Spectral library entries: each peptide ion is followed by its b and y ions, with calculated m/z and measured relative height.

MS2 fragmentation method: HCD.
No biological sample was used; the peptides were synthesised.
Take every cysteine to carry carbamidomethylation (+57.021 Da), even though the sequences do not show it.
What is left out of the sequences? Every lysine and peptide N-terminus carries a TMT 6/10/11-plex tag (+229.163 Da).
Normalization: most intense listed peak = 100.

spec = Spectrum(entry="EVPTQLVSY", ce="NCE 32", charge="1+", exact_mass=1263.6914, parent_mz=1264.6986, mass=np.array([269.113, 359.213, 458.281, 555.334, 609.324, 656.382, 784.440, 807.425, 897.524, 906.493, 996.593, 1083.625]), relInt=np.array([1, 58, 100, 7, 1, 16, 60, 8, 64, 3, 40, 13]), annotation=["y2", "b1", "b2", "b3", "y5", "b4", "b5", "y7", "b6", "y8", "b7", "b8"])

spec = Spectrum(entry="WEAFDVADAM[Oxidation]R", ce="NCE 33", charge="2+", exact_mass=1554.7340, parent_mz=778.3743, mass=np.array([175.119, 393.191, 416.250, 545.292, 579.255, 616.329, 678.324, 763.398, 878.425, 940.419, 977.493, 1011.456, 1048.530, 1140.499, 1163.557, 1234.594]), relInt=np.array([43, 43, 39, 47, 2, 26, 20, 21, 100, 3, 21, 6, 11, 4, 54, 10]), annotation=["y1", "y3", "b1", "b2", "y5", "b3", "y6", "b4", "b5", "y8", "b6", "y9", "b7", "y10", "b8", "b9"])

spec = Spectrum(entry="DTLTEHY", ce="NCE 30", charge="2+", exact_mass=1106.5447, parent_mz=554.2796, mass=np.array([182.081, 319.140, 345.197, 446.245, 448.183, 463.743, 549.230, 559.329, 660.377, 763.362, 789.419, 926.478]), relInt=np.array([2, 44, 6, 5, 3, 74, 2, 13, 21, 1, 100, 2]), annotation=["y1", "y2", "b1", "b2", "y3", "b6++", "y4", "b3", "b4", "y6", "b5", "b6"])

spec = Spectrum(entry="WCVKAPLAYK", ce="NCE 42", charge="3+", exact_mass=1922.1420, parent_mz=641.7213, mass=np.array([376.276, 410.760, 416.250, 516.807, 539.339, 552.325, 576.280, 600.852, 610.376, 624.908, 657.394, 675.349, 692.912, 723.460, 754.457, 774.444, 820.513, 891.550, 1032.606, 1103.644, 1200.696]), relInt=np.array([95, 2, 53, 96, 72, 79, 62, 8, 74, 16, 34, 29, 21, 19, 22, 4, 100, 34, 13, 8, 3]), annotation=["y1", "y5++", "b1", "b4++", "y2", "b5++", "b2", "b6++", "y3", "y7++", "b7++", "b3", "b8++", "y4", "y9++", "b9++", "y5", "y6", "b4", "b5", "b6"])

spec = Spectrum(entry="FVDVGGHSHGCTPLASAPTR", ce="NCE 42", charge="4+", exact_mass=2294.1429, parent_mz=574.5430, mass=np.array([175.119, 187.113, 266.148, 276.167, 373.219, 377.239, 389.203, 408.210, 444.257, 452.223, 457.259, 461.554, 471.256, 476.307, 514.772, 531.289, 565.785, 583.301, 591.334, 602.326, 611.812, 677.830, 690.402, 691.827, 715.410, 747.424, 804.445, 812.462, 913.510, 941.504, 1028.536]), relInt=np.array([39, 9, 1, 7, 39, 16, 6, 3, 18, 11, 8, 3, 12, 17, 10, 60, 2, 11, 100, 78, 27, 13, 8, 11, 19, 8, 21, 14, 8, 9, 6]), annotation=["y1", "y3++", "y5++", "y2", "y3", "b1", "b9+++", "b10+++", "y4", "y13+++", "y9++", "b11+++", "b7++", "b2", "b8++", "y5", "y11++", "b9++", "b3", "y6", "b10++", "y13++", "b4", "b11++", "y7", "b5", "b6", "y8", "y9", "b7", "b8"])